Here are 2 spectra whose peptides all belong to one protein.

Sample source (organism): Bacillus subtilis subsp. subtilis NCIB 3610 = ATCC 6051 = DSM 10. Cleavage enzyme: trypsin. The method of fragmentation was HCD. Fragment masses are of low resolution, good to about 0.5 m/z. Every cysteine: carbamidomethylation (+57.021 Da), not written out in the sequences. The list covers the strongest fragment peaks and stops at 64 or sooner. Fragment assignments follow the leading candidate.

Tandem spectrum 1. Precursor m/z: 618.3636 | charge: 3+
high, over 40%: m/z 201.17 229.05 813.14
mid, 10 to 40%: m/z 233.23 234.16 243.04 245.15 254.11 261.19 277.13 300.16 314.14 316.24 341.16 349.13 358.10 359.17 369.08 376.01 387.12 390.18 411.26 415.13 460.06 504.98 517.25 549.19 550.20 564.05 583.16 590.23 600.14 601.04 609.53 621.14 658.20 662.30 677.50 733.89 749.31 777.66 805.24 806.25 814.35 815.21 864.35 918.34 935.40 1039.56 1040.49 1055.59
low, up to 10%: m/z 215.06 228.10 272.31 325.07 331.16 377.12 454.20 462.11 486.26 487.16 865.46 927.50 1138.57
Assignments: a2 = 201.17, b2 = 229.05, b3 = 300.16, b4-H2O = 369.08, b4 = 387.12, y11 2+ = 564.05, b13-H2O 2+ = 609.53, y12 2+ = 621.14, y13 2+ = 677.50, y14 2+ = 733.89, y15 2+ = 777.66, y16 2+ = 813.14, y8 = 927.50, b11 = 1039.56, b11 isotope = 1040.49, y10 = 1055.59
Likeliest peptide: DLASILNAGALPVKLTEK, almost certain

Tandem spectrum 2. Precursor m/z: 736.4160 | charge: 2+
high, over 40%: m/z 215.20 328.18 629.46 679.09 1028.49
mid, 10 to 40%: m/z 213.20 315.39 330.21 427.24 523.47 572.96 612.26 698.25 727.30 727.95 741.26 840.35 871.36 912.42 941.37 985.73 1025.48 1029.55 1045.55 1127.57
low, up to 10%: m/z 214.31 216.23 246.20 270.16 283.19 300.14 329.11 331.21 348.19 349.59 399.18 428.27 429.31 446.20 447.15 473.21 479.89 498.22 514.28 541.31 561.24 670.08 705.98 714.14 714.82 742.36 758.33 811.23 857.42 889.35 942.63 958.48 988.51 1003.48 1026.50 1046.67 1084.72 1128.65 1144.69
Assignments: b2 = 215.20, a3 = 300.14, b3 = 328.18, y2 = 331.21, a4 = 399.18, b4 = 427.24, y8 2+ = 479.89, b5 = 514.28, y9 2+ = 523.47, y4-NH3 = 541.31, y10 2+ = 572.96, y5-NH3 = 612.26, y5 = 629.46, y12 2+ = 679.09, prec-H2O 2+ = 727.30, y6 = 758.33, y7 = 857.42, y8 = 958.48, y9-NH3 = 1028.49, y9-NH3 isotope = 1029.55, y9 = 1045.55, y9 isotope = 1046.67, y10-NH3 = 1127.57, y10-NH3 isotope = 1128.65, y10 = 1144.69
Likeliest peptide: DVLVSTVEALNRR, almost certain

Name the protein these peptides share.
Protein translocase subunit SecDF (secDF, O32047).

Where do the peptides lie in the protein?
DVLVSTVEALNRR (59-71), DLASILNAGALPVKLTEK (224-241).

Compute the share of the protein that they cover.
31 of 737 residues (4%).